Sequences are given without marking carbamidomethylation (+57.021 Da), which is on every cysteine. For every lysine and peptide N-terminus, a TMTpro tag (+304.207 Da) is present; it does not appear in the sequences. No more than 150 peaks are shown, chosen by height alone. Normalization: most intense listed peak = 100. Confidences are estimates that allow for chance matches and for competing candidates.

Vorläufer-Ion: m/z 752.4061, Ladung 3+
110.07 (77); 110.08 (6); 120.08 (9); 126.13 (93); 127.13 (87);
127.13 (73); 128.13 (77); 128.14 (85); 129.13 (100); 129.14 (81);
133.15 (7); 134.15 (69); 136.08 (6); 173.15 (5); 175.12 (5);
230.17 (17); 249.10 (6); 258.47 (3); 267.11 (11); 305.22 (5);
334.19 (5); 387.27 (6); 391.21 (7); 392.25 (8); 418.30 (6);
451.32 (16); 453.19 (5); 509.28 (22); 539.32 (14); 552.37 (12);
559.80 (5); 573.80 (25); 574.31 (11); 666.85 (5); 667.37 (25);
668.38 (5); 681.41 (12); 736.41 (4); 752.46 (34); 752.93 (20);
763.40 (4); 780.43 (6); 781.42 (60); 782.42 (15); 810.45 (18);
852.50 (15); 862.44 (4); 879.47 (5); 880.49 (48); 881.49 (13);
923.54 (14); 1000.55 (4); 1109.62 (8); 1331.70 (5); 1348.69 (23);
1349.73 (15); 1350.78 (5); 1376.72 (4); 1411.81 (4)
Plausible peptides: {"SFQNVHEWLEETK": "99%"}
Calculated mass: 2254.1879 Da
Precursor error: +3.8 ppm
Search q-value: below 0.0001
Protein match: Ras-related protein Rab-39B (Rab39b, Q8BHC1)
Precursor neutral mass: 2254.196 Da
Residues whose order the peaks leave open: none
Peak annotations: 129.13 is tag reporter | 126.13 is tag reporter | 127.13 is tag reporter | 128.14 is tag reporter | 129.14 is tag reporter | 128.13 is tag reporter | 110.07 is imm(H) | 127.13 is tag reporter | 134.15 is tag reporter | 781.42 is b4 | 880.49 is b5 | 667.37 is b3 | 573.80 is b7²⁺ | 509.28 is b6²⁺ | 810.45 is y4 | 451.32 is y1 | 852.50 is a5 | 782.42 is b4+i | 539.32 is b2 | 923.54 is y5 | 881.49 is b5+i | 681.41 is y3 | 552.37 is y2 | 267.11 is int. HE | 574.31 is b7²⁺+i | 120.08 is imm(F) | 1109.62 is y6 | 392.25 is b1 | 133.15 is tag reporter | 249.10 is int. HE-H2O | 668.38 is b3+i | 666.85 is b8²⁺ | 305.22 is tag ion | 763.40 is b4-H2O

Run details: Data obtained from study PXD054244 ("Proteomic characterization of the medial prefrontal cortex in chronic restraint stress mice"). The sample under study is from Mus musculus. Conditions of this sample: material: medial prefrontal cortex. Proteins were proteolysed with trypsin. Instrument = Orbitrap Fusion Lumos.